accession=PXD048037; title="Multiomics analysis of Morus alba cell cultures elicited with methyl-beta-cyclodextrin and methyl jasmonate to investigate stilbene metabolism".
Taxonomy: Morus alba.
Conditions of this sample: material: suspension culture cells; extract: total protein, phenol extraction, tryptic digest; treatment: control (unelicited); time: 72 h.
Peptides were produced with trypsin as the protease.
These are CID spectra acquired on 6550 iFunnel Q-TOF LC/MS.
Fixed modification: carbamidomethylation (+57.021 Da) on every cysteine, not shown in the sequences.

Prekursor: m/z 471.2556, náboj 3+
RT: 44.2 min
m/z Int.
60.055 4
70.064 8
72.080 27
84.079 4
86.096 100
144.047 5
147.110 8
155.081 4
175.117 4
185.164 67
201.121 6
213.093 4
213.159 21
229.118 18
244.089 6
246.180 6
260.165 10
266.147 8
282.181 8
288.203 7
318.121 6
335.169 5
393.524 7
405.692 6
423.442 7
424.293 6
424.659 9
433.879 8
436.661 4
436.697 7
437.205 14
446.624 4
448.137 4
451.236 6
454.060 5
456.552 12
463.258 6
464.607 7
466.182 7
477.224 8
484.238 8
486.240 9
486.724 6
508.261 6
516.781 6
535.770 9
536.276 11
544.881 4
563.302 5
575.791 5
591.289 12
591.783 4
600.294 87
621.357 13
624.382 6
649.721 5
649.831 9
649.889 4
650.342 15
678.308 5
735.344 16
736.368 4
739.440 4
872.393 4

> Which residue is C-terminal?
It is arginine (R).

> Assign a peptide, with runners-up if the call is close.
LVEVVHGDISGMR
Posterior probability: 0.90

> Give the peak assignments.
72.080 (immonium V) | 86.096 (immonium L/I) | 175.117 (y1+) | 185.164 (a2+) | 201.121 (internal-IS) | 213.159 (b2+) | 229.118 (internal-VE) | 436.697 (y8++) | 486.240 (y9++) | 535.770 (y10++) | 536.276 (y10++ iso1) | 563.302 (y5+) | 591.289 (y11-H2O++) | 591.783 (y11-NH3++) | 600.294 (y11++) | 649.831 (y12++) | 735.344 (y7+) | 872.393 (y8+)

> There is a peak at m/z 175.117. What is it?
The ion y1+ gives the peak at m/z 175.117; it corresponds to the last residue (R), charge 1+.

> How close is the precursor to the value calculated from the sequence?
Referenced to the computed m/z of 471.2503, the error is +11.3 ppm.

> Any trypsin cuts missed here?
Zero.